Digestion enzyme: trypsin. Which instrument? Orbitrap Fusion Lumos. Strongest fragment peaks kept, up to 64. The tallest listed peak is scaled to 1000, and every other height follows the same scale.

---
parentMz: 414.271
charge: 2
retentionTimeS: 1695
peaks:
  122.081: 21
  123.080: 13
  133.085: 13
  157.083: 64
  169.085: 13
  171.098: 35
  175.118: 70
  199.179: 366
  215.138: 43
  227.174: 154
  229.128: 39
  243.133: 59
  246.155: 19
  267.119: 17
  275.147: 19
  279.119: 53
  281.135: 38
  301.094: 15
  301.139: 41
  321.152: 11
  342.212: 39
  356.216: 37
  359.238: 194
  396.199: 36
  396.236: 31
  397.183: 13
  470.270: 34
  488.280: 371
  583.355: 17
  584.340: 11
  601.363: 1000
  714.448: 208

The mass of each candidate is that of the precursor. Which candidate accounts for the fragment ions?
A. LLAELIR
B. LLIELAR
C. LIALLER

Choice B, LLIELAR. Ion matches (b and y): 4 for A, 7 for B and 4 for C.

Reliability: high
Matched peaks: 175.118: y1, 246.155: y2, 359.238: y3, 488.280: y4, 601.363: y5, 714.448: y6, 227.174: b2, 229.128: y2-NH3, 342.212: y3-NH3, 470.270: y4-H2O, 583.355: y5-H2O, 584.340: y5-NH3, 199.179: a2, 215.138: int. IE-CO, 243.133: int. IE, 356.216: int. LIE